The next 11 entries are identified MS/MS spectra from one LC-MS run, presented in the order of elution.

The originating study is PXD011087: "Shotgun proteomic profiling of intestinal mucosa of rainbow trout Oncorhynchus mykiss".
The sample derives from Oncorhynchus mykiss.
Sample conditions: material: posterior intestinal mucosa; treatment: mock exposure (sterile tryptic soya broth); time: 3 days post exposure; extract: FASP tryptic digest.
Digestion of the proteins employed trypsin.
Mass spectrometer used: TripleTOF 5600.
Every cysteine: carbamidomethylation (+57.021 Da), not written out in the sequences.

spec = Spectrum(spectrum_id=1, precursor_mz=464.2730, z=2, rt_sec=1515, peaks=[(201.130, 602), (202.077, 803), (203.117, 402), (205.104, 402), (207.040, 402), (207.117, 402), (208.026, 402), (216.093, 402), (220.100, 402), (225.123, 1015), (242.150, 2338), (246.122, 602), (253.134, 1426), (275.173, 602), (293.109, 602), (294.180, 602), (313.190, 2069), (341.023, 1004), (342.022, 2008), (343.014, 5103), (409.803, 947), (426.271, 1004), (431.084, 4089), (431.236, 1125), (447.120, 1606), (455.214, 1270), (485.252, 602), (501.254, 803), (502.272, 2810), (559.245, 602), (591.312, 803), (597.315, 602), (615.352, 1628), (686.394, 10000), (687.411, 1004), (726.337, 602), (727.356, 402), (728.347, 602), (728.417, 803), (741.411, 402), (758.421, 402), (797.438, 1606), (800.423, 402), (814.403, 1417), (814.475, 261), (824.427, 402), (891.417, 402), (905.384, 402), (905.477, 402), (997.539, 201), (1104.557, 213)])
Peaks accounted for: 225.123: b2-NH3, 242.150: b2, 313.190: b3, 426.271: b4, 431.236: y4, 502.272: y5, 615.352: y6, 686.394: y7
Best candidate: LQAIAGAQR
Probability correct: 0.99
Formula: C39H70N14O12 | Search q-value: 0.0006 | Neutral mass: 926.531 Da

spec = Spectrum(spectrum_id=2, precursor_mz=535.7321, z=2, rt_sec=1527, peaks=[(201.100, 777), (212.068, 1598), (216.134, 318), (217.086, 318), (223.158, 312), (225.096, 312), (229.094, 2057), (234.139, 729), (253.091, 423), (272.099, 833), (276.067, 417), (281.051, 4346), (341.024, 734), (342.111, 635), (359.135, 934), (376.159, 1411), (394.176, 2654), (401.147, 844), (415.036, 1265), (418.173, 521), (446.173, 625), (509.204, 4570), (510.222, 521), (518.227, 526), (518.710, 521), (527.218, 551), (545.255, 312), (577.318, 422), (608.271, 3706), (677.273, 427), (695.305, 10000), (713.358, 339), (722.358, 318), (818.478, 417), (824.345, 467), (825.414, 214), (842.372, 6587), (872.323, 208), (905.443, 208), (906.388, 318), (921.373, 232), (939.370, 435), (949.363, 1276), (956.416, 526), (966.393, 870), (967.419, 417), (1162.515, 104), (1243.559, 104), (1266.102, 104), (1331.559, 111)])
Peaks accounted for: 201.100: a2, 212.068: b2-NH3, 216.134: y2-H2O, 229.094: b2, 276.067: internal DC, 359.135: b3-NH3, 376.159: b3, 394.176: y3, 446.173: b4-NH3, 509.204: y4, 527.218: parent-NH3^2, 608.271: y5, 695.305: y6, 842.372: y7, 956.416: y8
Best candidate: NNFSVDCSK
Probability correct: 0.99
Formula: C43H67N13O17S | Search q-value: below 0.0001 | Neutral mass: 1069.450 Da

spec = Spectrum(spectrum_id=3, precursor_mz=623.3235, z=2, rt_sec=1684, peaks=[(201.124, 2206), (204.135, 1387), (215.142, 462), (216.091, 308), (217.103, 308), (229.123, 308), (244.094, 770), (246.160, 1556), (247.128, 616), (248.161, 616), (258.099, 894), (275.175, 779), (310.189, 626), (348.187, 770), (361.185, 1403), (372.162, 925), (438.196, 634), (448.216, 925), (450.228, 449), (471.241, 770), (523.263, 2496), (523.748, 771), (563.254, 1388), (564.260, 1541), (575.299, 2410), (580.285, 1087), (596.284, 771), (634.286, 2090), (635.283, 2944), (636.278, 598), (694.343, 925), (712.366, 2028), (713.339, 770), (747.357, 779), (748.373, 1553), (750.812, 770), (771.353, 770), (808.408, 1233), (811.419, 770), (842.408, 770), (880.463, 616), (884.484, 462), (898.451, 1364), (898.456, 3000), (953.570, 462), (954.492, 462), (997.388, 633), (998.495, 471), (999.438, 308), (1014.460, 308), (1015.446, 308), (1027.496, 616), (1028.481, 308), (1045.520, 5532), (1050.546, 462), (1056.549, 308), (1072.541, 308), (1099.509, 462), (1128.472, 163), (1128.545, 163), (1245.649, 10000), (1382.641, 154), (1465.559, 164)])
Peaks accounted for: 201.124: b2, 204.135: y2, 275.175: y3, 348.187: b3, 523.263: y9^2, 575.299: y5, 808.408: b7, 811.419: y7, 898.451: y8, 1027.496: y9-H2O, 1028.481: y9-NH3, 1045.520: y9
Best candidate: TVFSVHHYAGK
Probability correct: 0.99
Formula: C58H84N16O15 | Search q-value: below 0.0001 | Neutral mass: 1244.632 Da

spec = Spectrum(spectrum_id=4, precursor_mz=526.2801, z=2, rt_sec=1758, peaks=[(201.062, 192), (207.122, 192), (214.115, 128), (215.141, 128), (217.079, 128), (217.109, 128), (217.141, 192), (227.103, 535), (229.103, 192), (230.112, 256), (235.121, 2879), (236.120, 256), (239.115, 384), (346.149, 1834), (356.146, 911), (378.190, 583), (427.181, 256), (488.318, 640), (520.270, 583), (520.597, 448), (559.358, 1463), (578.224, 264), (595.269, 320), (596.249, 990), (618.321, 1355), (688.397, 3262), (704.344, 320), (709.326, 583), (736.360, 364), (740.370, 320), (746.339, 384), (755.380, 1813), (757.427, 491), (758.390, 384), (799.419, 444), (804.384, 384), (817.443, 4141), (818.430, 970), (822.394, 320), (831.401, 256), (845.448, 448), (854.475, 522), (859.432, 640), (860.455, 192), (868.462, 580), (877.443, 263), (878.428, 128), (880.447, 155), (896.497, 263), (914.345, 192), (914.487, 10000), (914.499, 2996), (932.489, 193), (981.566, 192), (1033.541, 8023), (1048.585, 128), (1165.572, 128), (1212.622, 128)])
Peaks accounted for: 207.122: a2, 217.109: b2-H2O, 235.121: b2, 346.149: b3-H2O, 356.146: internal PEE, 427.181: internal PEEA, 488.318: y4, 559.358: y5, 688.397: y6, 746.339: b7-H2O, 799.419: y7-H2O, 817.443: y7, 859.432: b8-H2O, 877.443: b8, 896.497: y8-H2O, 914.499: y8
Best candidate: HPEEASLLR
Probability correct: 0.99
Formula: C45H74N14O15 | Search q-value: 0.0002 | Neutral mass: 1050.546 Da

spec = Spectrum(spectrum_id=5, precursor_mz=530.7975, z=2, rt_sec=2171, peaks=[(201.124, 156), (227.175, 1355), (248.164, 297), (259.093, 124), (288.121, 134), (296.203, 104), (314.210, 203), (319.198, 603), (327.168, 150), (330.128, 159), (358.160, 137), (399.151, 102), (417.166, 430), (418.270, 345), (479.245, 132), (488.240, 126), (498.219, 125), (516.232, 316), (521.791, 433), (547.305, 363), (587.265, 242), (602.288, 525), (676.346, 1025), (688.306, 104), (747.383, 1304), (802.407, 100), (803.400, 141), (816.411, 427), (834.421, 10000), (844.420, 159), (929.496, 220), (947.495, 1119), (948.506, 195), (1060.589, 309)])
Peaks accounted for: 201.124: internal LS, 227.175: b2, 248.164: y2, 259.093: internal EE, 288.121: internal SAE, 314.210: b3, 319.198: y3, 330.128: internal AEE, 358.160: internal EEV, 418.270: y4, 521.791: parent-H2O^2, 547.305: y5, 676.346: y6, 747.383: y7, 816.411: y8-H2O, 834.421: y8, 929.496: y9-H2O, 947.495: y9, 948.506: y9 13C, 1060.589: parent
Best candidate: LLSAEEVATK
Probability correct: 0.99
Formula: C46H81N11O17 | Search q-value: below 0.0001 | Neutral mass: 1059.580 Da

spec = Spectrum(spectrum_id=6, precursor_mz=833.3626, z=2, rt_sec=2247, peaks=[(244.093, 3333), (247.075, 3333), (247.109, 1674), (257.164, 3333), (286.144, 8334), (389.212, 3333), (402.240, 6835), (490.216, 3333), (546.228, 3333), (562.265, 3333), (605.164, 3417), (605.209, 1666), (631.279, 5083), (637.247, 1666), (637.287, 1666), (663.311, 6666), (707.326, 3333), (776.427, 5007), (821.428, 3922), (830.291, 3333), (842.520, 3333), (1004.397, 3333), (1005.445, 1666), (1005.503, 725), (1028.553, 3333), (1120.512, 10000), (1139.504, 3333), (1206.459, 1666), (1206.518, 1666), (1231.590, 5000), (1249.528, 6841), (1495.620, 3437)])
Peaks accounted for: 247.075: internal DM, 286.144: b3, 402.240: y4, 546.228: b5, 562.265: y5, 663.311: y6, 1120.512: y10, 1249.528: y11, 1495.620: y13
Best candidate: VADMEDNDLTCPSAK
Probability correct: 0.99
Formula: C66H108N18O28S2 | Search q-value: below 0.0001 | Neutral mass: 1664.711 Da

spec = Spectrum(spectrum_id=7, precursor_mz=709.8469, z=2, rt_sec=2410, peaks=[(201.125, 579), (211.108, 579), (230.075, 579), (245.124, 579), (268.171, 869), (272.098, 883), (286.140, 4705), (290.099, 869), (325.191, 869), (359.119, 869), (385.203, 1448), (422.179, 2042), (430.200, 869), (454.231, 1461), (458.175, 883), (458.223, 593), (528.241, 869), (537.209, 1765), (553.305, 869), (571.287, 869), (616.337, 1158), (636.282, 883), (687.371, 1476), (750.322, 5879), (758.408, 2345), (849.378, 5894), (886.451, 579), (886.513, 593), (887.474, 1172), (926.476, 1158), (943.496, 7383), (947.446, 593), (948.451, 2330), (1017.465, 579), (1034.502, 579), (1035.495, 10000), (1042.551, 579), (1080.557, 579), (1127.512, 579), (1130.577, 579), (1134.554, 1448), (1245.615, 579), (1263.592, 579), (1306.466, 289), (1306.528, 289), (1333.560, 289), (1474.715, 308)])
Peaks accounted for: 290.099: b3, 359.119: b4-H2O, 385.203: internal AEAL, 616.337: y5, 687.371: y6, 758.408: y7, 886.451: y8, 926.476: y9-NH3, 943.496: y9, 1042.551: y10
Best candidate: SSDSVGQAAEALQR
Probability correct: 0.90
Formula: C56H95N19O24 | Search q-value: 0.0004 | Neutral mass: 1417.679 Da

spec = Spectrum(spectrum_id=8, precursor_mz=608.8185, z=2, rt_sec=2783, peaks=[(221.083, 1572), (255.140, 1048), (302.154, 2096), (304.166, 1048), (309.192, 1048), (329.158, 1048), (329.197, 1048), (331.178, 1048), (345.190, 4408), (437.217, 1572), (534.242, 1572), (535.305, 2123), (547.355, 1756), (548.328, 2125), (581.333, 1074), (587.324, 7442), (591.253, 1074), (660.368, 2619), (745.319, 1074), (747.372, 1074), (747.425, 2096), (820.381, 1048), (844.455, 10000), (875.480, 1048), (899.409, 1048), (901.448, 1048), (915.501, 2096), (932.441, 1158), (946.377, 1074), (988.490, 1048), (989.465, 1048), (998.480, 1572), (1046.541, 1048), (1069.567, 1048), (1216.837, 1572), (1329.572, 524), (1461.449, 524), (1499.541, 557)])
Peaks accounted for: 302.154: b3, 304.166: y2, 660.368: y6, 844.455: y8, 915.501: y9, 1069.567: y11
Best candidate: FGPAPSLGVSER
Probability correct: 0.90
Formula: C54H85N15O17 | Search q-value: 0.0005 | From protein: von Willebrand factor A domain-containing protein 1 (LOC110492250, A0A8C7NQ66) | Neutral mass: 1215.622 Da

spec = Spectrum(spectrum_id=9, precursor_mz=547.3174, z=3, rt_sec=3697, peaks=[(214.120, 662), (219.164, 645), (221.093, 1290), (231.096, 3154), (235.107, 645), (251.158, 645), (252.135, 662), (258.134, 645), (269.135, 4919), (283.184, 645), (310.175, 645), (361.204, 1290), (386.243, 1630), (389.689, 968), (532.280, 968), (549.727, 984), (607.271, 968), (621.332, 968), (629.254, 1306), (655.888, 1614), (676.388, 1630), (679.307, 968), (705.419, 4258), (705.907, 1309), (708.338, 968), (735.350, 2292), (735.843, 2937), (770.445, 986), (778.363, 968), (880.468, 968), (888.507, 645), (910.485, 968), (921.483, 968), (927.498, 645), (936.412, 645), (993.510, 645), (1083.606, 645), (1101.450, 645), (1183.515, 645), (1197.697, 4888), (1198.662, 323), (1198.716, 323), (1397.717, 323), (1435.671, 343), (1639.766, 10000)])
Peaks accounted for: 231.096: b2, 386.243: y6^2, 655.888: y11^2, 705.419: y12^2, 1083.606: y9-NH3, 1197.697: y10
Best candidate: TEVLPLTDRDLVLR
Probability correct: 0.90
Formula: C72H126N20O23 | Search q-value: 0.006 | Neutral mass: 1638.930 Da

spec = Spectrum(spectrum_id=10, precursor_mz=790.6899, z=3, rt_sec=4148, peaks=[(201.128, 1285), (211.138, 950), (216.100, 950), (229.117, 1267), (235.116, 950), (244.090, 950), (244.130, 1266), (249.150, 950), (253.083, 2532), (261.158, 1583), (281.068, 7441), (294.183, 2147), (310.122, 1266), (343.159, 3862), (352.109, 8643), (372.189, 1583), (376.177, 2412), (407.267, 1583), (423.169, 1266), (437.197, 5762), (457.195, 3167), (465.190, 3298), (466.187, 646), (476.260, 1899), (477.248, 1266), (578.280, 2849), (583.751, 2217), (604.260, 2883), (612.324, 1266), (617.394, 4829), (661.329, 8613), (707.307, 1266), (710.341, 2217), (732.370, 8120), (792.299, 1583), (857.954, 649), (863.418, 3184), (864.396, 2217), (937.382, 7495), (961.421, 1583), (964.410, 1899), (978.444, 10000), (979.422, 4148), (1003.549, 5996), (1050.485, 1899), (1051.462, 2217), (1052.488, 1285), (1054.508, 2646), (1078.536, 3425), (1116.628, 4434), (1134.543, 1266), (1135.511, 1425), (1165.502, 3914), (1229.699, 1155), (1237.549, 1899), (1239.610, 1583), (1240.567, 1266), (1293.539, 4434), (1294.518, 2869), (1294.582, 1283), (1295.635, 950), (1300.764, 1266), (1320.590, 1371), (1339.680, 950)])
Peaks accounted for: 244.130: y2-NH3, 261.158: y2, 372.189: y3-NH3, 457.195: b4, 604.260: b5, 661.329: y6, 732.370: y7, 863.418: y8, 937.382: b8, 961.421: y9-NH3, 978.444: y9, 1050.485: b9, 1134.543: y11, 1165.502: b10, 1293.539: b12, 1320.590: y13
Best candidate: FGHDFGEFLDAGVDMAGQSQNK
Probability correct: 0.99
Formula: C103H148N28O35S | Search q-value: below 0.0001 | From protein: Talin 1 (tln1, A0A8C7W056) | Neutral mass: 2369.048 Da

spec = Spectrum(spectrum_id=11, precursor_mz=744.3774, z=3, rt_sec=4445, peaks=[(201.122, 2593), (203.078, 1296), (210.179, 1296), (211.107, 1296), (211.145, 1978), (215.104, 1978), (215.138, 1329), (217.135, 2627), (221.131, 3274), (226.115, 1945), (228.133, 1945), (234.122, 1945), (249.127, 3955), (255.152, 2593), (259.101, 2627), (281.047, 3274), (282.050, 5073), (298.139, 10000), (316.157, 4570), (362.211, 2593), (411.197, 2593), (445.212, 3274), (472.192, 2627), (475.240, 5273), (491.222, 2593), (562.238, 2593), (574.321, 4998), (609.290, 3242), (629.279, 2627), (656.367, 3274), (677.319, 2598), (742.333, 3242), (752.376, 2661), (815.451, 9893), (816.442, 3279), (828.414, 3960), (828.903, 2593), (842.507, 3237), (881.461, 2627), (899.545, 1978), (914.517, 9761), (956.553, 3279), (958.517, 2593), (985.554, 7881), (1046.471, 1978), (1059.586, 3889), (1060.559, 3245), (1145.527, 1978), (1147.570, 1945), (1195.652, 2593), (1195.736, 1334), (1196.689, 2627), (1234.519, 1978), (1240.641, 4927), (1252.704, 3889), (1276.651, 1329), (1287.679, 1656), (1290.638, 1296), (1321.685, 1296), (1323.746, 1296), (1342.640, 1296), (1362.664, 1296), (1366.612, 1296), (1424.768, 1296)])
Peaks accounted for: 215.104: b2, 298.139: b3-H2O, 445.212: b4-H2O, 475.240: y3, 815.451: y7, 828.414: y16^2, 914.517: y8, 985.554: y9, 1252.704: y12, 1323.746: y13
Best candidate: DVTFLCGDAGPLAVAAVVYHR
Probability correct: 0.90
Formula: C100H155N27O29S | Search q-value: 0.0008 | Neutral mass: 2230.110 Da